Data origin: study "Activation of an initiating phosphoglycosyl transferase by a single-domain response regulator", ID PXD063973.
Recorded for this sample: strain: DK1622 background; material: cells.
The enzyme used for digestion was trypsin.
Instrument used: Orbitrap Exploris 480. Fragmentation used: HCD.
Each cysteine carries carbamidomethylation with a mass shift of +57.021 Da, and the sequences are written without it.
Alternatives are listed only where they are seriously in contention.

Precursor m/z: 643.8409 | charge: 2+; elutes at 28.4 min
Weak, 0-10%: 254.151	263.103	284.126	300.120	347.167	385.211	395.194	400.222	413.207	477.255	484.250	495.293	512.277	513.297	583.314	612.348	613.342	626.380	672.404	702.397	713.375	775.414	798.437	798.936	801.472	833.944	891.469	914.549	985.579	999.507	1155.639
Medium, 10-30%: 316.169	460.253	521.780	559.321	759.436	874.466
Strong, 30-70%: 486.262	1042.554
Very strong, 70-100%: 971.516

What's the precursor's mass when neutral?
1285.667 Da; that is (m/z − 1.00728) times 2.

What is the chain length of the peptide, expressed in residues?
The peptide is 12 residues long.

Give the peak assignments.
284.126: APD internal; 300.120: PDS internal; 316.169: b3; 347.167: y3; 385.211: VLDG internal; 413.207: PDSL internal; 460.253: y4; 477.255: y9-18^2; 486.262: y9^2; 521.780: y10^2; 559.321: y5; 672.404: y6; 759.436: y7; 874.466: y8; 971.516: y9; 1042.554: y10; 1155.639: y11

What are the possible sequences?
MLAPDSLVLDGR 99%

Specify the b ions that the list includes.
b3.

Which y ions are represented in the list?
y3, y4, y5, y6, y7, y8, y9, y10 and y11.